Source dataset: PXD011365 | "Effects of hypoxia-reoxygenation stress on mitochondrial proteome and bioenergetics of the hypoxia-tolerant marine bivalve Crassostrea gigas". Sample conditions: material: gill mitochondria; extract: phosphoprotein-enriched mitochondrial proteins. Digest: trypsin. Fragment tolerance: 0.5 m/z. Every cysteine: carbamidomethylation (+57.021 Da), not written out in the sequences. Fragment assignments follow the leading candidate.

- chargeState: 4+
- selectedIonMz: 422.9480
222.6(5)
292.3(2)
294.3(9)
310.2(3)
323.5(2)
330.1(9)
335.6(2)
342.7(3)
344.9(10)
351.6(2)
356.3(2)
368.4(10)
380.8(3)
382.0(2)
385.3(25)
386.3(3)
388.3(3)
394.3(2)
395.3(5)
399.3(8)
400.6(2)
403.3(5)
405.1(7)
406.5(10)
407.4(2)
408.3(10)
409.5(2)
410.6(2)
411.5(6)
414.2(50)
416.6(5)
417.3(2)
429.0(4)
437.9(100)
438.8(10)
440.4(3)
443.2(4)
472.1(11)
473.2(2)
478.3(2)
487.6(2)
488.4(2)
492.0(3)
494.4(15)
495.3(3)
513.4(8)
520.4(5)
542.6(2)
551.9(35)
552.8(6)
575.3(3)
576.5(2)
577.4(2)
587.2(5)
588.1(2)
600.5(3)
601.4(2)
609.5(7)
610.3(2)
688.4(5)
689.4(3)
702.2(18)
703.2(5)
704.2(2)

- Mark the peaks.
  294.3 [b5(2+)], 330.1 [y7(3+)], 344.9 [y5(2+) or a3], 368.4 [y8(3+)], 399.3 [b7-18(2+)], 406.5 [y9(3+)], 408.3 [b7(2+)], 437.9 [y6(2+)], 472.1 [b4], 473.2 [b4 iso1], 494.4 [y7(2+)], 551.9 [y8(2+)], 587.2 [b5], 588.1 [b5 iso1], 688.4 [y5], 702.2 [b6], 703.2 [b6 iso1]

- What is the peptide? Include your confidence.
  CPDVDDLWEFHKK, probability 99%

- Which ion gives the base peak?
  The signal at m/z 437.9 is annotated y6(2+): the last 6 residues (WEFHKK), charge 2+.

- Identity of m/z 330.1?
  The peak at m/z 330.1 comes from y7(3+), that is, the last 7 residues (LWEFHKK), charge 3+.